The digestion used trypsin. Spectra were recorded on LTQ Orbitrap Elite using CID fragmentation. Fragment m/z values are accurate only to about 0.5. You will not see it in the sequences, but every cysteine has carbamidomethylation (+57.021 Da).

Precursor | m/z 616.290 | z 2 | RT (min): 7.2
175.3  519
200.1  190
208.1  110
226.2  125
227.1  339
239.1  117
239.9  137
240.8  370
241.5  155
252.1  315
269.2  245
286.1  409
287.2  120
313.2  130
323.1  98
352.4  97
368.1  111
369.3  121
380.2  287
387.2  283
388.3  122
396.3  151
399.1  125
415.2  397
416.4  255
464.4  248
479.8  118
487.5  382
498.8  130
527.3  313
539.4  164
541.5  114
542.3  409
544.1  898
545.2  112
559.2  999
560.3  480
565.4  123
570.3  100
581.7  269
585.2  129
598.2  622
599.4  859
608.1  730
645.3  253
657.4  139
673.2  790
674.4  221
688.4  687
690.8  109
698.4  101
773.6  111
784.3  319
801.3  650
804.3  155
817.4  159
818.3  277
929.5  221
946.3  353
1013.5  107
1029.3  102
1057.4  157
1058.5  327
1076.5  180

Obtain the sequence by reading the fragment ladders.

The precursor's neutral mass is 1230.565 Da, given m/z 616.290 and charge 2+.

y ladder, starting at 19.018 for water plus a proton, read from the C-terminus:
y ion 559.2: +540.2 = an unresolved gap
y ion 688.4: +129.2 = E
y ion 817.4: +129.0 = E
y ion 946.3: +128.9 = E
From the last y ion to the whole peptide (MH+): 285.3 = possibly E + R, or V + W (order not shown)

The b series is read from the N-terminus and starts from a proton (1.007):
b2 286.1: +285.1 = possibly E + R, or V + W (order not shown)
b3 415.2: +129.1 = E
b4 544.1: +128.9 = E
b5 673.2: +129.1 = E
b6 801.3: +128.1 = K/Q
b8 1057.4: +256.1 = a gap consistent with K/Q + K/Q
From the last b ion to the whole peptide (MH+, less water): 156.2 = R

Combined: <285.1>EEE(K/Q)<256.1>R. These steps give only the mass of each gap.

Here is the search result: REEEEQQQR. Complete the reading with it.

RE accounts for the 285.1 gap (calc. 285.144).
QQ accounts for the 256.1 gap (calc. 256.117).
Peptide mass: 1230.559 Da (calculated).

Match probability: 99%
Peak labels:
559.2 → y4
544.1 → b4
673.2 → b5
688.4 → y5
801.3 → b6
560.3 → y4 isotope
286.1 → b2
415.2 → b3
946.3 → y7
387.2 → a3
645.3 → a5
674.4 → b5 isotope
817.4 → y6
1057.4 → b8
545.2 → b4 isotope